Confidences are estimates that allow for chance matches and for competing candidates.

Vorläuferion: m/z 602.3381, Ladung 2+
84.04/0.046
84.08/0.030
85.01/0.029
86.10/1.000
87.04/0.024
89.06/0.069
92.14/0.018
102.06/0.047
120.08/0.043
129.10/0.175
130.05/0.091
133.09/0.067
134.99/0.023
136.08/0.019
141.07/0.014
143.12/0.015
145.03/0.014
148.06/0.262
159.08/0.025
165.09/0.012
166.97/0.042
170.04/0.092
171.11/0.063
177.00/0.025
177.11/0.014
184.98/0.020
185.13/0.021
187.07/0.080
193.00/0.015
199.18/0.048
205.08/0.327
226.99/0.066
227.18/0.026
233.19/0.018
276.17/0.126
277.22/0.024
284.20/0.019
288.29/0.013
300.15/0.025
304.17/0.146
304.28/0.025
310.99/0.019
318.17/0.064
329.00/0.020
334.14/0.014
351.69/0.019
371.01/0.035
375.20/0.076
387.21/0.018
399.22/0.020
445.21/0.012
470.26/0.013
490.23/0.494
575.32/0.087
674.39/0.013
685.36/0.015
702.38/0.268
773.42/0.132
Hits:
1. [+57.0215]-VFADIVAILGE - 0.75
Precursor neutral mass: 1202.662 Da
Assigned peaks: 148.06 y1, 205.08 y2, 318.17 y3, 304.17 b2, 375.20 b3, 490.23 b4, 702.38 b6, 773.42 b7, 130.05 y1-H2O, 187.07 y2-H2O, 300.15 y3-H2O, 129.10 a1, 276.17 a2, 674.39 a6, 143.12 int(VA-CO), 171.11 int(VA), 185.13 int(AI), 199.18 int(IL-CO), 227.18 int(IL), 284.20 int(IVA), 334.14 int(FAD), 399.22 int(ADIV), 84.04 immonium E-H2O, 86.10 immonium L/I, 102.06 immonium E, 120.08 immonium F

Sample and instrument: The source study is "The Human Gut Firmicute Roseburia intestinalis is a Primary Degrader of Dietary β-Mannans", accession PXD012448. The sample is from Roseburia intestinalis L1-82. Mid-exponential cultures; bead-beating lysis, TCA precipitation, SDS-PAGE cut into five slices, in-gel tryptic digestion, C18 ZipTip desalting; nanoLC-MS/MS on Q Exactive; MaxQuant label-free quantification. Conditions of this sample: strain: L1-82; genome: PRJNA30005; medium: YCFA with 0.5% glucose; time: mid-exponential phase. Enzyme: trypsin. For these measurements the instrument was Q Exactive and fragmentation was done by HCD.